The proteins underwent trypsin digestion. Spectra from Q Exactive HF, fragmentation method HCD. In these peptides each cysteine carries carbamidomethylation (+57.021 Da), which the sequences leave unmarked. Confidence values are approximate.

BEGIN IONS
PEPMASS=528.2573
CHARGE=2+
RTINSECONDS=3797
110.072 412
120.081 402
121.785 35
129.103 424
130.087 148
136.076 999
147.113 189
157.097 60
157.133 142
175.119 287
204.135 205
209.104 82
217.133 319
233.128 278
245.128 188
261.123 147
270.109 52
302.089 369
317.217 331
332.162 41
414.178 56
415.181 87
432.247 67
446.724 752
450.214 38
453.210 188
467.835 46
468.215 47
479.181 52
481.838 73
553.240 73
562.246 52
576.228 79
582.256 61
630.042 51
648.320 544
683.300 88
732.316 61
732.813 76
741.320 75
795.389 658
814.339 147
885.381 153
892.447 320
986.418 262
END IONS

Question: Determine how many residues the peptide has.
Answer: 9 amino acid residues.

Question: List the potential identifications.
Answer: YPFSEDLGK
Conf.: 0.99
Not ruled out: none

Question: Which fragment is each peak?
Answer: imm. F (120.081), y1-H2O (129.103), y1-NH3 (130.087), imm. Y (136.076), y1 (147.113), y2 (204.135), PF-CO internal (217.133), a2 (233.128), PF internal (245.128), b2 (261.123), y3 (317.217), PFS internal (332.162), EDLG internal (415.181), y4 (432.247), y8++ (446.724), FSED internal (479.181), PFSED internal (576.228), y6 (648.320), y7 (795.389), y8 (892.447)